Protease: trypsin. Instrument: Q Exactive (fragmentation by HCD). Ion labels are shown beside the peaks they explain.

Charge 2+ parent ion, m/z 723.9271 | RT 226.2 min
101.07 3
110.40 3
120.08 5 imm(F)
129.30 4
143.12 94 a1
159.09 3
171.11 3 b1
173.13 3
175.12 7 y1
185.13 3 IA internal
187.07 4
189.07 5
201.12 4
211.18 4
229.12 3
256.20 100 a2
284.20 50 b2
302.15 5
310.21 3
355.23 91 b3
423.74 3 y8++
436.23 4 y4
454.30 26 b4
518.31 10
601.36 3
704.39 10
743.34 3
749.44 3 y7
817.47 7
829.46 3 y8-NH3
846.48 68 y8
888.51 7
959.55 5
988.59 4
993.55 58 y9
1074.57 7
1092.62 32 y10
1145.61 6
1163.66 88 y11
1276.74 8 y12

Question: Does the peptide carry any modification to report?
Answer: Yes. Reportable: carbamidomethylation on the N-terminus.

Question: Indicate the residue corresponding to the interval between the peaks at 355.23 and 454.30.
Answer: Observed 99.07, residue mass 99.07, matched to valine (V).

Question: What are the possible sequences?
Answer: [+57.0215]-IIAVFPTLVFGGR
Posterior probability: 85%
Other contenders: none

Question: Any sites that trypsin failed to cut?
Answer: Missed cleavages: none.

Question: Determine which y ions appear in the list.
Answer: y1, y4, y7, y8, y9, y10, y11 and y12.

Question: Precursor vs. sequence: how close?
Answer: +0.1 ppm, based on a calculated m/z of 723.9270.

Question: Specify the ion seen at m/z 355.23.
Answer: It is b3 at m/z 355.23: the first 3 residues (IIA), charge 1+.